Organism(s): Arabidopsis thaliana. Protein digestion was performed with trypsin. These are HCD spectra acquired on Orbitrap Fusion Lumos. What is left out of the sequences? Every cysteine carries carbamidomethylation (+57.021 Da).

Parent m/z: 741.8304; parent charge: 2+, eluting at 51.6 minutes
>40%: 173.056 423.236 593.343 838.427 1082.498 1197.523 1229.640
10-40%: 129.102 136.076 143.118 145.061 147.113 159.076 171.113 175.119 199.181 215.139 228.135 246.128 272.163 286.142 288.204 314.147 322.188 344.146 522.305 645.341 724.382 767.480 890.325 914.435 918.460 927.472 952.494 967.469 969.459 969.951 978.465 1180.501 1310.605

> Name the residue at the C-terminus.
R, that is, arginine.

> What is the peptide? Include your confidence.
[Carbamyl]-EIDDENMAVTFR - good, 90%

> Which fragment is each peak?
143.118 is AV-CO internal, 145.061 is a1, 171.113 is AV internal, 173.056 is b1, 175.119 is y1, 272.163 is AVT internal, 286.142 is b2, 322.188 is y2, 344.146 is IDD internal, 423.236 is y3, 522.305 is y4, 593.343 is y5, 724.382 is y6, 838.427 is y7, 890.325 is b7, 967.469 is y8, 1082.498 is y9, 1180.501 is y10-NH3, 1197.523 is y10, 1310.605 is y11

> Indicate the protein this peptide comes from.
MLP-like protein 328 (MLP328, Q9ZVF3), residues 74 to 85.

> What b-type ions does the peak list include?
b1, b2 and b7.

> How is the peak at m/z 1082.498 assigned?
The ion at m/z 1082.498 is y9, corresponding to the last 9 residues (DENMAVTFR), charge 1+.

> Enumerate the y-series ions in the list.
y1, y2, y3, y4, y5, y6, y7, y8, y9, y10 and y11.